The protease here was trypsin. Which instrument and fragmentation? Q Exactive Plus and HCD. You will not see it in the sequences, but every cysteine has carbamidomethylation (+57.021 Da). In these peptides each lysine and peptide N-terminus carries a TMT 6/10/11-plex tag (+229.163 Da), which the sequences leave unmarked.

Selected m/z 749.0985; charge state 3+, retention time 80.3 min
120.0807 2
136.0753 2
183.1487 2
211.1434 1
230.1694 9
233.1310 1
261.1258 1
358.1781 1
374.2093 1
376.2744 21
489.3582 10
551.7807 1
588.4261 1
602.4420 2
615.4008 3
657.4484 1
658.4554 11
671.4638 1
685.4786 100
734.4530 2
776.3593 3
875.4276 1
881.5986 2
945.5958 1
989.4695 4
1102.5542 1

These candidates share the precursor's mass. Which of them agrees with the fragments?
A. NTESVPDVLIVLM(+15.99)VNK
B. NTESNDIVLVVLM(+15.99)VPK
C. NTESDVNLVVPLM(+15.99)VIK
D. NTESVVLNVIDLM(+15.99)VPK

Option C: NTESDVNLVVPLM(+15.99)VIK. b and y ions that find a matching peak: 1 for A, 2 for B, 8 for C and 1 for D.

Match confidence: 0.99
Peak identities: 230.1694 (cleaved tag) | 358.1781 (internal-PLM(+15.99)) | 376.2744 (y(1)) | 489.3582 (y(2)) | 588.4261 (y(3)) | 671.4638 (y(4)-CH4SO) | 776.3593 (b(5)) | 875.4276 (b(6)) | 881.5986 (y(6)-CH4SO) | 945.5958 (y(6)) | 989.4695 (b(7)) | 1102.5542 (b(8))